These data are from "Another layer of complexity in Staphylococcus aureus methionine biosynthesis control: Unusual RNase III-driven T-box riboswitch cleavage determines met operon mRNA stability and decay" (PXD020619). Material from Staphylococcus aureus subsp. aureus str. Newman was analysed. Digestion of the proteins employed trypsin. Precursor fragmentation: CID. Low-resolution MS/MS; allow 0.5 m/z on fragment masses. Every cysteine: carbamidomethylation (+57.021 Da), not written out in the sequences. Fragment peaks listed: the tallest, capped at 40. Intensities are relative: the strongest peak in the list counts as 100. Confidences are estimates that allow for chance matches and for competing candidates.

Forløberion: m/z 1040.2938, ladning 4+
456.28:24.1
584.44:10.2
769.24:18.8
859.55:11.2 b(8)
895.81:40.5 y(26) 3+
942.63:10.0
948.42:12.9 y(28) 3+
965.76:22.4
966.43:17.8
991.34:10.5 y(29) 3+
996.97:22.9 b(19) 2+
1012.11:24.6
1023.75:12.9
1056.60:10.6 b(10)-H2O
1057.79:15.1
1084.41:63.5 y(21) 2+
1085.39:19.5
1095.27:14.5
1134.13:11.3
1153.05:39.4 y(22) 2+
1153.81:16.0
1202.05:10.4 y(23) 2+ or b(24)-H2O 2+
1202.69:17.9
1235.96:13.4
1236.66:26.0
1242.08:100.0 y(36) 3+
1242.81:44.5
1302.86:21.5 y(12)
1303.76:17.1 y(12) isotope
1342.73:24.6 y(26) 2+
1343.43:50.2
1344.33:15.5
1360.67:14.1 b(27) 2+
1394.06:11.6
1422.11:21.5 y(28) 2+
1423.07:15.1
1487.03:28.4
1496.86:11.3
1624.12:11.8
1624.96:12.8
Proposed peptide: DAIK[Label:13C(6)15N(2)]PNLVQSIEGTPALVHGGPFANIAHGCNSILATETAR[Label:13C(6)15N(4)]
How sure: 90%
Could also be: -
Modified residues: a heavy SILAC label on K4 and a heavy SILAC label on R40
Matched intensity: 47%
Bond coverage: 9 of 39
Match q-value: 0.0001
Order not fixed by the main ion series: D1-K4, P5-V8, Q9-I11, G13-T14, P15-V18, G20-A27, G29-R40